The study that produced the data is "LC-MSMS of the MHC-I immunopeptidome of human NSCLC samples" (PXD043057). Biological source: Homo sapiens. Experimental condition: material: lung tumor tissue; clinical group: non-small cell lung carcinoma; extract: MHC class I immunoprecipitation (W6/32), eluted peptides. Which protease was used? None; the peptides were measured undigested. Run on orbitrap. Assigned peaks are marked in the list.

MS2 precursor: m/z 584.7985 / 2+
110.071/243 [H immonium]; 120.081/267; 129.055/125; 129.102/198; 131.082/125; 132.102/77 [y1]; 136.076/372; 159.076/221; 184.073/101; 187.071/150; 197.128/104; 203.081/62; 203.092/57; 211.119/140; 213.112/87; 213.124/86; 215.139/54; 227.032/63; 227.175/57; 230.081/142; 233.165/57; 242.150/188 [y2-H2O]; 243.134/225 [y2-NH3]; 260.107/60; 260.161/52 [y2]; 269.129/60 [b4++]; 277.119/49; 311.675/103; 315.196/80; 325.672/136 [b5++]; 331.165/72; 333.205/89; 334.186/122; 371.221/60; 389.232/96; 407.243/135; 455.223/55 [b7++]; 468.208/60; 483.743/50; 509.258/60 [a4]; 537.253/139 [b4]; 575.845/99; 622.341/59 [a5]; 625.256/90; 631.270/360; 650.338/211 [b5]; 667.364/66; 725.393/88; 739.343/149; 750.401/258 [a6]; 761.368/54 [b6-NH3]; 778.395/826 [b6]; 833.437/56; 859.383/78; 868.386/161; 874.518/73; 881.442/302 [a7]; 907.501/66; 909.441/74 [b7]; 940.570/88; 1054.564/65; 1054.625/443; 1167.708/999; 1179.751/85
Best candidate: HRNELQMQL
Conf.: very high
Precursor mass error: +0.5 ppm
Share of listed intensity explained: 32%
Bond coverage: 5 of 8
Protein match: Rho-associated protein kinase 1 (ROCK1, Q13464)
Protein positions: 1072-1080
Measured neutral mass: 1167.582 Da